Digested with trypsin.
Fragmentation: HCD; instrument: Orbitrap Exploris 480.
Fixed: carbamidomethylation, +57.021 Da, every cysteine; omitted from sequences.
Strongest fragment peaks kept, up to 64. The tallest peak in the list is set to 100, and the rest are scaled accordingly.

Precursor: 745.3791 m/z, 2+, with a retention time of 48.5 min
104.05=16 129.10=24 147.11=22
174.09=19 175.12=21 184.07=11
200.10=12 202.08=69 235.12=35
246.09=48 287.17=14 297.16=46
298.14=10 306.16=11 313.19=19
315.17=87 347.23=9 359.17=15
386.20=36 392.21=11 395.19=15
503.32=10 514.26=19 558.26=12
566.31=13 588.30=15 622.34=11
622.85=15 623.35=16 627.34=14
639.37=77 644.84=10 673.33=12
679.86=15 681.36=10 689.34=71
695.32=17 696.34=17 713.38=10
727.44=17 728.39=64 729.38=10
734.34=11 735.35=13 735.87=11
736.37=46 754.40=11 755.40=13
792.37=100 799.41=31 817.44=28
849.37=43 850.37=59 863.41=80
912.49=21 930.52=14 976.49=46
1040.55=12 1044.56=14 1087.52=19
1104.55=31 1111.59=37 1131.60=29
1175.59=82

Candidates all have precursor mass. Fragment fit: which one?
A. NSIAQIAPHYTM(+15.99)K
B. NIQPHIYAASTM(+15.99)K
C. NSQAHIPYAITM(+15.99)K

A: NSIAQIAPHYTM(+15.99)K.

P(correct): 99%
Identified fragments: 147.11 (y1), 395.19 (y3), 558.26 (y4), 695.32 (y5), 792.37 (y6), 863.41 (y7), 976.49 (y8), 1104.55 (y9), 1175.59 (y10), 588.30 (y10^2), 644.84 (y11^2), 202.08 (b2), 315.17 (b3), 386.20 (b4), 514.26 (b5), 627.34 (b6), 129.10 (y1-H2O), 799.41 (y7-CH4SO), 912.49 (y8-CH4SO), 1040.55 (y9-CH4SO), 1087.52 (y9-NH3), 1111.59 (y10-CH4SO), 184.07 (b2-H2O), 297.16 (b3-H2O), 298.14 (b3-NH3), 681.36 (b7-NH3), 174.09 (a2), 287.17 (a3), 713.38 (precursor-CH4SO^2), 736.37 (precursor-H2O^2), 200.10 (int. AQ), 235.12 (int. PH), 306.16 (int. APH), 313.19 (int. IAQ), 104.05 (imm M)